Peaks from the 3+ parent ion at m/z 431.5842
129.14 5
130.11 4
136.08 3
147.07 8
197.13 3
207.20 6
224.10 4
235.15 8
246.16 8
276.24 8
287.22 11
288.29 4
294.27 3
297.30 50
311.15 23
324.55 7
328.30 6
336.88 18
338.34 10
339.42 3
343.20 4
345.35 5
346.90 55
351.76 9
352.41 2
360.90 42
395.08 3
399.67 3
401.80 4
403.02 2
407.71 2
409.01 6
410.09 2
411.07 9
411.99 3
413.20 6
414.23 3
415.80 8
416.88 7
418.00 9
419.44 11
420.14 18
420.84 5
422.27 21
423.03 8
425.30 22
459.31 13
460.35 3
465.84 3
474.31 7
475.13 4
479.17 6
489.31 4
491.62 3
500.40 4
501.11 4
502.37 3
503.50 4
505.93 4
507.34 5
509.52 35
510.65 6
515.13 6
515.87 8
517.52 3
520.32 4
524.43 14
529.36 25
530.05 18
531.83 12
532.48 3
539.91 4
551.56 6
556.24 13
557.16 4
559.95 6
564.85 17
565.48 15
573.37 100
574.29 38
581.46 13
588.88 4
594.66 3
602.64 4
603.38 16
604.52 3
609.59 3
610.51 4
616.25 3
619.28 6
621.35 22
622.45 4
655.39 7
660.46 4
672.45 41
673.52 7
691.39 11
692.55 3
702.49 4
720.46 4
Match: FKTPFVNNVVK (prob. 98%)
Modifications: none; Molecular formula: C62H97N15O15; Calculated monoisotopic mass: 1291.7289 Da; Error: +1.5 ppm; Measured neutral mass: 1291.731 Da
Interpreted peaks:
- y1, 147.07
- y2, 246.16
- y3, 345.35
- y4, 459.31
- y5 2+, 287.22
- y6, 672.45
- y6 2+, 336.88
- y9 2+, 509.52
- b2, 276.24
- b4, 474.31
- b5, 621.35
- b5 2+, 311.15
- b6, 720.46
- b6 2+, 360.90
- b7 2+, 418.00
- b9 2+, 524.43
- b5-H2O, 603.38
- b6-H2O 2+, 351.76
- y5 or y10 2+, 573.37
- y4 iso1, 460.35
- b5-H2O iso1, 604.52
- b5 iso1, 622.45
- y6 iso1, 673.52

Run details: The study's record names Bathymodiolus thermophilus and Bathymodiolus azoricus. Recorded for this sample: material: gill tissue. The protease used was trypsin. Fragments were measured at unit resolution, so match them within 0.5 m/z.